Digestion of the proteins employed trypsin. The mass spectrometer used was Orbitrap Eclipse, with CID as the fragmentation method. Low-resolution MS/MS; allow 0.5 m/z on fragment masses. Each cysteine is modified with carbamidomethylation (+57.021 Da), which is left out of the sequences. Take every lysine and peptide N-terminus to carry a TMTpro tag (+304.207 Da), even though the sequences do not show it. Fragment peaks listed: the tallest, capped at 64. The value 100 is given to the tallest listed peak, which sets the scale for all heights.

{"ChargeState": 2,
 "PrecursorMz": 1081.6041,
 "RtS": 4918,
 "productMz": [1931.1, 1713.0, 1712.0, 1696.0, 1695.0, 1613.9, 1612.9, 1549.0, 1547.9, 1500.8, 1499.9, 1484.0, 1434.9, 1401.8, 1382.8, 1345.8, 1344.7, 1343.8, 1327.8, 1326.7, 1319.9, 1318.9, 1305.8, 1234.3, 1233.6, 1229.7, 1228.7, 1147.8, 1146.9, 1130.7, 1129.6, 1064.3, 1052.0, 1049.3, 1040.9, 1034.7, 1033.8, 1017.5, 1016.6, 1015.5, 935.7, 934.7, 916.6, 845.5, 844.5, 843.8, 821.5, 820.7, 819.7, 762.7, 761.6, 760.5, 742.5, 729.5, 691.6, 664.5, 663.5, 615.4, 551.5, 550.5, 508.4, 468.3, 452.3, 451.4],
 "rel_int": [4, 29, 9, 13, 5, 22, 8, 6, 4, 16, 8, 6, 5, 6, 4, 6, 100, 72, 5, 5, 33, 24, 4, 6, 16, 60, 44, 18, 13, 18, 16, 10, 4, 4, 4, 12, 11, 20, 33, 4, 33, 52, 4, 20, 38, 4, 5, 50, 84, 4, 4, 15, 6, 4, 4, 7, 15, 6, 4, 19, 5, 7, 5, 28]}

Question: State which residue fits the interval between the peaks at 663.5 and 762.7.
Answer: Gap: 99.2 | Match: valine (V) | Residue mass: 99.1

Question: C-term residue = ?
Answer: Residue: lysine (K).

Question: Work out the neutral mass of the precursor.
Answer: 2161.194 Da, where the mass equals 2 times (m/z − 1.00728).

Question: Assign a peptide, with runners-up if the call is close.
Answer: YFNDGDIVDGVIVK (firm, 99%)

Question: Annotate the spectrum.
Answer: 451.4 is y(1), 452.3 is y(1) iso1, 468.3 is b(1), 508.4 is y(7)-H2O++, 550.5 is y(2), 551.5 is y(2) iso1, 615.4 is b(2), 663.5 is y(3), 664.5 is y(3) iso1, 729.5 is b(3), 762.7 is y(4), 819.7 is y(5), 820.7 is y(5) iso1, 844.5 is b(4), 845.5 is b(4) iso1, 916.6 is y(6)-H2O, 934.7 is y(6), 935.7 is y(6) iso1, 1016.6 is b(6), 1017.5 is b(6) iso1, 1033.8 is y(7), 1129.6 is b(7), 1146.9 is y(8), 1228.7 is b(8), 1318.9 is y(10), 1326.7 is b(9)-NH3, 1327.8 is b(9)-NH3 iso1, 1343.8 is b(9), 1382.8 is b(10)-H2O, 1499.9 is b(11), 1547.9 is y(12), 1612.9 is b(12), 1712.0 is b(13)

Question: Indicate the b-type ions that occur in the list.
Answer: b1, b2, b3, b4, b6, b7, b8, b9, b11, b12 and b13.